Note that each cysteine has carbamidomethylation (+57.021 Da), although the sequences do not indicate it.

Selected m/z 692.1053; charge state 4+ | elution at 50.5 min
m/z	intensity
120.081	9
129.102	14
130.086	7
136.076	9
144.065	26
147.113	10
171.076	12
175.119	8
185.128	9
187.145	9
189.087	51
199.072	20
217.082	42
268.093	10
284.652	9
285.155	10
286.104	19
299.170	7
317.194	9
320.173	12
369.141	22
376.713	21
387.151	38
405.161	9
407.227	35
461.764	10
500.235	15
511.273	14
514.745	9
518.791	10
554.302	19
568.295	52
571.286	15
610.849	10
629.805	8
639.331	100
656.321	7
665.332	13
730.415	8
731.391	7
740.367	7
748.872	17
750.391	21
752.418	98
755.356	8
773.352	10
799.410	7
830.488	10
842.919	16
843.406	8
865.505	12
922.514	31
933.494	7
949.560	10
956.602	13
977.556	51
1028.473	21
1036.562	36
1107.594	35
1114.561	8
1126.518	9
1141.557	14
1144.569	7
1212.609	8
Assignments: y1 +R 175.119; y3 +AA 317.194; y5 +GH 511.273; y6 +G 568.295; y6^2 284.652; y7 +A 639.331; y7^2 320.173; y8 +I 752.418; y8^2 376.713; y9 +L 865.505; y10 +G 922.514; y10^2 461.764; y11 +N 1036.562; y11^2 518.791; y12 +A 1107.594; y12^2 554.302; y13^2 +L 610.849; b2 +DT 217.082; b4 +ST 405.161; b15^2 773.352; b2-H2O 199.072; b3-H2O 286.104; b4-H2O 387.151; b5-H2O 500.235; a2 189.087; int AL 185.128; int NGL 285.155; int IGQ 299.170
Assignment: DTSTIGQERVDSANALANGLIAGGHAAR
Assignment confidence: 90%
Lower-ranked matches: none
Theoretical neutral mass: 2764.3852 Da
Bond coverage: 13 of 27
Neutral mass: 2764.392 Da
Residues whose order the peaks leave open: D1-T2, S3-T4, I5-A15, G24-H25

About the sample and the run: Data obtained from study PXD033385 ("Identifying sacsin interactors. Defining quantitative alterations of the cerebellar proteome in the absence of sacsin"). The study covers Homo sapiens and Mus musculus. Experimental condition: strain: C57BL/6; material: cerebellum; genotype: wild type; extract: whole tissue lysate (8 M urea); method: Orbitrap Exploris 480. Digestion of the proteins employed trypsin. Fragmentation used: HCD.